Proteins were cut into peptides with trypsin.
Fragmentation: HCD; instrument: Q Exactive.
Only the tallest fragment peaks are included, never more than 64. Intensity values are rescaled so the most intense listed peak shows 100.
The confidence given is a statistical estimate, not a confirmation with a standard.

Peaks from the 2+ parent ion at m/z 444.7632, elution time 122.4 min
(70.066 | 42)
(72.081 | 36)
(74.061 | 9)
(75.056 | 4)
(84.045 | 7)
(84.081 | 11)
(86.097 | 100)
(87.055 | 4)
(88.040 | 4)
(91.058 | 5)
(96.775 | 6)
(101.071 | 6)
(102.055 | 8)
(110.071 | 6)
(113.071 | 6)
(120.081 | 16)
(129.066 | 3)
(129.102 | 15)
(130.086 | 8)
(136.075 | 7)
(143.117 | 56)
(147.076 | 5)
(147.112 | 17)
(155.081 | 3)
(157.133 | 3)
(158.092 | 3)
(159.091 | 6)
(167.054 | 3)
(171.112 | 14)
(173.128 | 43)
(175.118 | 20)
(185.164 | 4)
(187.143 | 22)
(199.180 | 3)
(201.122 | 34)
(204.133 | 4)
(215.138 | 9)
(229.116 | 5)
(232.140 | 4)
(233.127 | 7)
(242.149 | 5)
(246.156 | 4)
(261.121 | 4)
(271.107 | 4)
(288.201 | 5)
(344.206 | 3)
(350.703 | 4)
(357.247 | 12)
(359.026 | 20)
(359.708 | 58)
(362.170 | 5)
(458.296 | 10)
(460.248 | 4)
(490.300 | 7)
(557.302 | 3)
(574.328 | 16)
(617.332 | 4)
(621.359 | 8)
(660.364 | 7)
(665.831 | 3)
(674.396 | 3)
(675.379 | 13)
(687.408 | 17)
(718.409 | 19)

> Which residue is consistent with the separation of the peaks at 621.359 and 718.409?
The two peaks differ by 97.050; this matches proline (P), residue mass 97.053.

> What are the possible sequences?
GIPYTPIK
Confidence in the match: very strong
Runners-up: -

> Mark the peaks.
147.112: y1; 357.247: y3; 458.296: y4; 621.359: y5; 718.409: y6; 359.708: y6++; 171.112: b2; 129.102: y1-H2O; 130.086: y1-NH3; 350.703: y6-H2O++; 143.117: a2; 233.127: internal-PY-CO; 261.121: internal-PY; 362.170: internal-PYT; 70.066: immonium P; 74.061: immonium T; 84.081: immonium K-NH3; 86.097: immonium L/I; 136.075: immonium Y

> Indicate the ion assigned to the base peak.
mz=86.097; ion=immonium L/I; description=the immonium ion of leucine or isoleucine